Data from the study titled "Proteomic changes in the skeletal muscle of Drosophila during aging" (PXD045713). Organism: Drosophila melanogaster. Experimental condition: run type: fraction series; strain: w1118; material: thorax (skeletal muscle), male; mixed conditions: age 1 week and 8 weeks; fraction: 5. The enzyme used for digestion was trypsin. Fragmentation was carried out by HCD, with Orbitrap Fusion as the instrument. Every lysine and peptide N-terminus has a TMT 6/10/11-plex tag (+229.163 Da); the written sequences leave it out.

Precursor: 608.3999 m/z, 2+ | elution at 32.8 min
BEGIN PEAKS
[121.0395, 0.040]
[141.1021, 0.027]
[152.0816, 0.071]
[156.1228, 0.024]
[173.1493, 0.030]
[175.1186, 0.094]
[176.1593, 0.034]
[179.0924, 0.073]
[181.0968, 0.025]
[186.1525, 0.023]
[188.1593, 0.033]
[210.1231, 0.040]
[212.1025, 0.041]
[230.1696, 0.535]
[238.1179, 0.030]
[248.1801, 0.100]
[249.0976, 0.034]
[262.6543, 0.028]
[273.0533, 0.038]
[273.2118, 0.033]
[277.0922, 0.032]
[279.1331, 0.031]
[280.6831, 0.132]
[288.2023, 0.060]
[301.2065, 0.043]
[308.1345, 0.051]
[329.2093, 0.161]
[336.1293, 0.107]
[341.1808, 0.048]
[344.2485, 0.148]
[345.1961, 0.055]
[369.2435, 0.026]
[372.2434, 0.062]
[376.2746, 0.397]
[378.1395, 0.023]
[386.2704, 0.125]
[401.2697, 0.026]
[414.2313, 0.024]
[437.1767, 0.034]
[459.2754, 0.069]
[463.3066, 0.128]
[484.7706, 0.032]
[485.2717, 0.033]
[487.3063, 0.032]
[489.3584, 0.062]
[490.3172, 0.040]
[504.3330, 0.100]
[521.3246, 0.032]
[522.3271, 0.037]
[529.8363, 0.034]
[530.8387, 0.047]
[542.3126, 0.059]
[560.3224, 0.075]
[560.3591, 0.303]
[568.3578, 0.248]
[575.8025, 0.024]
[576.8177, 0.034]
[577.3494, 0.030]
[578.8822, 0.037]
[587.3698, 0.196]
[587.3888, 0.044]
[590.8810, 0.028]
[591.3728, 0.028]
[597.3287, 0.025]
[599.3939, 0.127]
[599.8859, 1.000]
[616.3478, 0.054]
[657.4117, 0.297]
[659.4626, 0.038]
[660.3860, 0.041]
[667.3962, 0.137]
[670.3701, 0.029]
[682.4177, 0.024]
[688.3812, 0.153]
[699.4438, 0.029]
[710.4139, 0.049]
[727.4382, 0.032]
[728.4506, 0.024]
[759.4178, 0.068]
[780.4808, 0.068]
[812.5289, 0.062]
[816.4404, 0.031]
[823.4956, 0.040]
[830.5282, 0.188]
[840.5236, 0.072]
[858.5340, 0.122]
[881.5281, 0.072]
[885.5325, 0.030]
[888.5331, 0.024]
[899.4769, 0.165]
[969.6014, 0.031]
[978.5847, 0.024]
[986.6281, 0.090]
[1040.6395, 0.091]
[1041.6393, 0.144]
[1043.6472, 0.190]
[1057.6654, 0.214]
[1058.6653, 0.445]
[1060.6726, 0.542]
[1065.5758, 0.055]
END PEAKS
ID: RGNGLLK
Estimated confidence: likely, 80%
Other candidates: -
Peak annotations:
230.1696: tag ion
376.2746: y1+
386.2704: b1+
489.3584: y2+
597.3287: b4-NH3+
599.3939: p-H2O++
599.8859: p-NH3++
659.4626: y4+
699.4438: a5+
710.4139: b5-NH3+
727.4382: b5+
812.5289: a6+
823.4956: b6-NH3+
830.5282: y6+
840.5236: b6+